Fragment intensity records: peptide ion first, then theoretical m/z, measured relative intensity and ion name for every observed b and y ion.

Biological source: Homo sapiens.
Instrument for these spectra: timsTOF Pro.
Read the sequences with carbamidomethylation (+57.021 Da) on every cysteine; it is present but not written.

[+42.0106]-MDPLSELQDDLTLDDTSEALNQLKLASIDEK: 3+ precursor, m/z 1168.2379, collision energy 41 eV
BEGIN PEAKS
386.138 [50] [b3]
499.222 [65] [b4]
586.254 [100] [b5]
591.298 [90] [y5]
629.854 [56] [y11++]
715.297 [49] [b6]
775.420 [74] [y7]
828.381 [36] [b7]
903.515 [31] [y8]
995.502 [48] [y18++]
1016.599 [41] [y9]
1052.044 [47] [y19++]
1299.577 [16] [b11]
1338.167 [90] [y24++]
1394.709 [33] [y25++]
1400.625 [55] [b12]
1442.821 [6] [y13]
1502.746 [6] [y27++]
1658.896 [6] [y15]
END PEAKS

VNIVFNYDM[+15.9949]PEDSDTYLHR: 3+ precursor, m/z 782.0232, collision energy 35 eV
BEGIN PEAKS
327.203 [76] [b3]
425.262 [43] [y3]
426.271 [88] [b4]
446.220 [72] [y7++]
573.340 [67] [b5]
588.325 [43] [y4]
616.781 [69] [y10++]
689.373 [73] [y5]
747.812 [82] [y12++]
804.400 [88] [y6]
829.344 [100] [y13++]
886.365 [70] [y14++]
891.432 [34] [y7]
959.899 [70] [y15++]
965.473 [16] [b8]
1006.459 [40] [y8]
1009.433 [80] [y16++]
1065.975 [97] [y17++]
1122.997 [90] [y18++]
1135.501 [31] [y9]
1209.561 [8] [b10]
1232.554 [73] [y10]
1379.590 [22] [y11]
END PEAKS

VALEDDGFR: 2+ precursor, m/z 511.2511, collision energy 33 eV
BEGIN PEAKS
322.187 [100] [y2]
379.209 [75] [y3]
494.236 [100] [y4]
609.263 [69] [y5]
643.293 [52] [b6]
738.305 [66] [y6]
851.389 [81] [y7]
922.427 [94] [y8]
END PEAKS

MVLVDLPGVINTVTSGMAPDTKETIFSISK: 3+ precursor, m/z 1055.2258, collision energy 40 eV
BEGIN PEAKS
344.200 [100] [b3]
434.261 [62] [y4]
443.269 [56] [b4]
558.296 [88] [b5]
581.329 [66] [y5]
671.380 [67] [b6]
683.367 [56] [y12++]
694.413 [43] [y6]
768.432 [9] [b7]
856.432 [9] [y16++]
906.956 [88] [y17++]
924.522 [36] [b9]
1037.606 [48] [b10]
1120.578 [51] [y21++]
1120.587 [60] [b22++]
1247.149 [64] [y24++]
1361.204 [89] [y26++]
1410.739 [49] [y27++]
END PEAKS

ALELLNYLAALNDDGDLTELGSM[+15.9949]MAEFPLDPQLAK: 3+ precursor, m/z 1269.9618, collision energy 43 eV
BEGIN PEAKS
427.255 [76] [b4]
556.345 [67] [y5]
753.870 [85] [y13++]
930.529 [62] [b8]
1028.578 [13] [y9]
1072.604 [100] [b10]
END PEAKS

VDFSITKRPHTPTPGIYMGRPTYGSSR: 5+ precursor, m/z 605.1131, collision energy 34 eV
BEGIN PEAKS
384.188 [35] [y7++]
462.238 [48] [y8++]
490.749 [44] [y9++]
556.269 [100] [y10++]
637.801 [52] [y11++]
670.315 [70] [y6]
694.343 [54] [y12++]
722.854 [32] [y13++]
767.368 [64] [y7]
771.380 [59] [y14++]
791.430 [5] [b7]
870.430 [49] [y16++]
947.531 [44] [b8]
980.491 [23] [y9]
1038.010 [5] [y19++]
1181.643 [5] [b10]
1274.595 [5] [y11]
END PEAKS

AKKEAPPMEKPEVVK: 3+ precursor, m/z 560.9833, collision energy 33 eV
BEGIN PEAKS
345.250 [58] [y3]
427.234 [37] [b8++]
457.277 [88] [b4]
528.314 [17] [b5]
571.345 [74] [y5]
577.318 [100] [y10++]
612.836 [71] [y11++]
625.367 [44] [b6]
699.440 [19] [y6]
828.483 [46] [y7]
959.523 [41] [y8]
1056.576 [46] [y9]
END PEAKS

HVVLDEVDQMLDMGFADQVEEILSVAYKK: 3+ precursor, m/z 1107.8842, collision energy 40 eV
BEGIN PEAKS
237.135 [72] [b2]
336.203 [45] [b3]
438.271 [43] [y3]
509.308 [39] [y4]
518.259 [69] [b9++]
640.321 [10] [b11++]
693.357 [24] [b6]
695.409 [15] [y6]
763.355 [35] [b13++]
792.425 [37] [b7]
898.975 [100] [y16++]
1050.619 [76] [y9]
1144.071 [43] [y20++]
1179.662 [23] [y10]
1278.730 [20] [y11]
1279.635 [17] [b11]
1357.638 [68] [b24++]
END PEAKS

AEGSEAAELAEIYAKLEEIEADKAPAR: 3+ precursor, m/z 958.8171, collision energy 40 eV
BEGIN PEAKS
542.341 [74] [y5]
550.291 [41] [y10++]
614.812 [49] [y11++]
616.257 [38] [b7]
671.354 [100] [y12++]
728.405 [62] [y7]
745.300 [51] [b8]
857.448 [49] [y8]
858.384 [20] [b9]
929.421 [53] [b10]
973.515 [73] [y17++]
1009.034 [92] [y18++]
1009.502 [51] [b19++]
1065.576 [75] [y19++]
1130.097 [47] [y20++]
1165.616 [42] [y21++]
1201.134 [65] [y22++]
1265.655 [47] [y23++]
1337.682 [50] [y25++]
END PEAKS

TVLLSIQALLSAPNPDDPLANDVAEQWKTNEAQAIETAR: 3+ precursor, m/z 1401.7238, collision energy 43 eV
BEGIN PEAKS
201.123 [8] [b2]
427.292 [58] [b4]
476.246 [37] [y4]
514.324 [96] [b5]
627.408 [53] [b6]
660.367 [78] [y6]
666.349 [91] [y12++]
759.389 [89] [y13++]
823.418 [87] [y14++]
826.503 [36] [b8]
859.463 [28] [y8]
939.587 [59] [b9]
1052.671 [100] [b10]
1102.549 [23] [y10]
1139.703 [26] [b11]
1210.741 [52] [b12]
1497.215 [58] [y27++]
1532.734 [78] [y28++]
END PEAKS

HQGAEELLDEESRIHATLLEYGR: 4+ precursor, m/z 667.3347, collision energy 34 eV
BEGIN PEAKS
232.140 [88] [y2]
394.183 [66] [b4]
395.204 [42] [y3]
523.226 [100] [b5]
524.246 [56] [y4]
637.330 [66] [y5]
652.269 [78] [b6]
750.414 [19] [y6]
765.353 [82] [b7]
804.387 [69] [b14++]
851.462 [63] [y7]
894.947 [70] [y15++]
1015.500 [62] [b18++]
1072.553 [69] [y18++]
END PEAKS